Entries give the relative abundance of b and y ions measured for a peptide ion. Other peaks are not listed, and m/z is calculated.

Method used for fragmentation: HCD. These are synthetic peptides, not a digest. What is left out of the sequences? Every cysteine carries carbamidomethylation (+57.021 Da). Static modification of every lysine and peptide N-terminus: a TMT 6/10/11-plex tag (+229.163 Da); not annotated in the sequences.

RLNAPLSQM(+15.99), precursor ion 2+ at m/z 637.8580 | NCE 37
166.053	56	y1
294.112	6	y2
342.721	21	b4^2+
381.144	9	y3
386.271	24	b1
391.248	100	b5^2+
447.790	64	b6^2+
491.306	68	b7^2+
499.355	5	b2
555.335	46	b8^2+
591.281	8	y5
613.398	35	b3
684.435	46	b4
781.488	13	b5
894.572	41	b6
981.604	35	b7
1109.663	6	b8

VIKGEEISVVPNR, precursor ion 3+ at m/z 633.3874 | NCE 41
175.119	63	y1
329.239	56	b1
386.215	54	y3
400.294	11	b3^2+
428.805	6	b4^2+
442.323	25	b2
485.283	17	y4
493.326	33	b5^2+
557.847	90	b6^2+
584.352	14	y5
614.389	38	b7^2+
657.905	100	b8^2+
671.383	36	y6
707.440	25	b9^2+
728.920	17	y11^2+
756.974	5	b10^2+
784.468	25	y7
785.462	38	y12^2+
913.510	19	y8
1042.553	5	y9
1099.574	35	y10
1114.687	7	b6
1314.803	4	b8
1569.916	7	y12

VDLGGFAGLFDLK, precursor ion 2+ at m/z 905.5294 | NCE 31
329.239	27	b1
376.276	31	y1
444.266	71	b2
489.360	100	y2
557.350	23	b3
604.387	15	y3
614.371	14	b4
671.393	12	b5
751.455	16	y4
818.461	18	b6
864.539	5	y5
889.498	19	b7
921.561	20	y6
946.520	11	b8
992.598	15	y7
1059.604	12	b9
1139.666	5	y8
1196.688	7	y9
1206.672	6	b10
1253.709	18	y10
1321.699	44	b11
1366.793	21	y11
1434.783	7	b12
1481.820	15	y12